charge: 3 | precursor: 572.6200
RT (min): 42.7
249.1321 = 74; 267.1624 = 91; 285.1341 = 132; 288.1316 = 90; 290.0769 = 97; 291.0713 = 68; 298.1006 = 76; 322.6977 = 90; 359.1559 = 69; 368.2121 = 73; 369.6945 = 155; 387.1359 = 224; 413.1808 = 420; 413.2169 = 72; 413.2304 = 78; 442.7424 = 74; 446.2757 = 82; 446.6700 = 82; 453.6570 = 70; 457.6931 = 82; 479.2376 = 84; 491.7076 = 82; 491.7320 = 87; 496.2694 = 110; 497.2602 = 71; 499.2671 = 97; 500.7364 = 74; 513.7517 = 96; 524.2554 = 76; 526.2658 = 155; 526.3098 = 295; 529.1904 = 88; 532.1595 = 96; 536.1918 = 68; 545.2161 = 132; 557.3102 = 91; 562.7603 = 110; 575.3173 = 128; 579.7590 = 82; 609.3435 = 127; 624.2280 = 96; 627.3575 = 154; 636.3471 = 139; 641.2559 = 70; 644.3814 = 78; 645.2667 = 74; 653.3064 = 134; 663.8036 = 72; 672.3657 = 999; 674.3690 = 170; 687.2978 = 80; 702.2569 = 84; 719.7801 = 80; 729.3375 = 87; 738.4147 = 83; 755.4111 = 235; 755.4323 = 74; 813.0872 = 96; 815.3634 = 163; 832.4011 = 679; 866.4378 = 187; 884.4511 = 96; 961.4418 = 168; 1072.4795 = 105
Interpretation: KHFLTQEC(+57.02)PEWLK (secure)
Molecular formula: C79H118N20O21S
Explained intensity: 59%
Order not fixed by the main ion series: K1-F3, W11-K13
Labelled peaks:
- y3, 446.2757
- y4, 575.3173
- y5, 672.3657
- y6, 832.4011
- y7, 961.4418
- b3, 413.2304
- b4, 526.3098
- b5, 627.3575
- b6, 755.4111
- b7, 884.4511
- b7++, 442.7424
- y4-H2O, 557.3102
- y6-NH3, 815.3634
- y8-NH3, 1072.4795
- b2-NH3, 249.1321
- b5-H2O, 609.3435
- b6-NH3++, 369.6945
- b7-H2O, 866.4378
- b8-H2O++, 513.7517
- b9-NH3++, 562.7603
- int. HF, 285.1341
- int. EC(+57.02), 290.0769
- int. TQE, 359.1559
- int. PEW, 413.1808
- int. HFLT, 499.2671
- int. PEWL, 526.2658

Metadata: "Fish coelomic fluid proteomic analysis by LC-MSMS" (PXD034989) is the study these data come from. Digestion: trypsin. Instrument used: timsTOF Pro.